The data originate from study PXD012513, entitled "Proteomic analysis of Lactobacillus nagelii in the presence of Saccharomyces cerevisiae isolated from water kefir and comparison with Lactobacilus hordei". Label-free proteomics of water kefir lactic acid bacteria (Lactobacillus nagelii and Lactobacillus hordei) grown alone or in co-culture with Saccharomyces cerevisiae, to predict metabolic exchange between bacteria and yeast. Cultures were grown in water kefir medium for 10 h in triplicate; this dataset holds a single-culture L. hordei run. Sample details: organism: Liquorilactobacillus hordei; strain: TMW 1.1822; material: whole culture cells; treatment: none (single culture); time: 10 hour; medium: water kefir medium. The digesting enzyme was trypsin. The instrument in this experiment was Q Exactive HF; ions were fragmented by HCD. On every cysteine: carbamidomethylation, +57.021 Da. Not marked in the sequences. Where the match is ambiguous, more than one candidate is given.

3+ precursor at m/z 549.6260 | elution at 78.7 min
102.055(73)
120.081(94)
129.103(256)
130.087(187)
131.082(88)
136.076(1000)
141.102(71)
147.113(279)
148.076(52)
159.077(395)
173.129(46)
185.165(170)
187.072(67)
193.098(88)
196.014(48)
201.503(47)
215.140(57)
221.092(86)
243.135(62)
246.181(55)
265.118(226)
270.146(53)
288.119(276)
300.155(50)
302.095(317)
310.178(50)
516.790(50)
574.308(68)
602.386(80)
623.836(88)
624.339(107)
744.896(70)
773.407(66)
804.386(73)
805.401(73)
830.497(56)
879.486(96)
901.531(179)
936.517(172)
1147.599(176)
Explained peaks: 147.11: y1; 246.18: y2; 602.39: y5; 830.50: y7; 901.53: y8; 516.79: y9^2+; 1147.60: y10; 574.31: y10^2+; 623.84: y11^2+; 744.90: y13^2+; 773.41: y14^2+; 159.08: b2; 288.12: b3; 129.10: y1-H2O; 130.09: y1-NH3; 131.08: a2; 300.16: internal GEL; 102.06: immonium E; 624.34: y11^2+ iso1
Peptide candidates:
  TGELVDMAVEKDIVK (99%)
Mods: none; Monoisotopic mass: 1645.8597 Da; Mass error: -2.1 ppm; Intensity explained: 47%; Backbone bonds with an ion: 11 of 14; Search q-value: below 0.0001; Protein match: Protein RecA (recA, A0A3Q8C900); Location: 270-284; Residues whose order the peaks leave open: V9-E10, K11-I13